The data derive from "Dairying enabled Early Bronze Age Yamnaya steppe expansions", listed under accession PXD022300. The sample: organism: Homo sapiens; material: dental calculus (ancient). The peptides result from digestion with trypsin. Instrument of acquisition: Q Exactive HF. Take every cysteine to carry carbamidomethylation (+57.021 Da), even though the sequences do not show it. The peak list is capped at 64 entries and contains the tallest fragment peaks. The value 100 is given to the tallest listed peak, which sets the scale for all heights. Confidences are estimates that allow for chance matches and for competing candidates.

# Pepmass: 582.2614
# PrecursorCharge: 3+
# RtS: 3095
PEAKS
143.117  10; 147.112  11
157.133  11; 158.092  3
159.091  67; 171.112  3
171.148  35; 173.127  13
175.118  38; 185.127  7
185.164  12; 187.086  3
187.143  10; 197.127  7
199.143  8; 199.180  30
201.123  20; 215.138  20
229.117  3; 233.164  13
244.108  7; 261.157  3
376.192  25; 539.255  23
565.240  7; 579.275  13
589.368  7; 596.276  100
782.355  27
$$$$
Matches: {"VVGWYDNEWGYSNR": 0.90}
Mods: none
Molecular formula: C80H105N21O24
Bonds covered: 6 of 13
Neutral mass: 1743.762 Da
Residues whose order the peaks leave open: G3-E8, S12-N13
Assigned peaks: 158.092 (y1-NH3), 159.091 (immonium W), 171.148 (a2), 175.118 (y1), 199.143 (b2), 244.108 (int GW), 376.192 (y3), 539.255 (y4), 596.276 (y5), 782.355 (y6)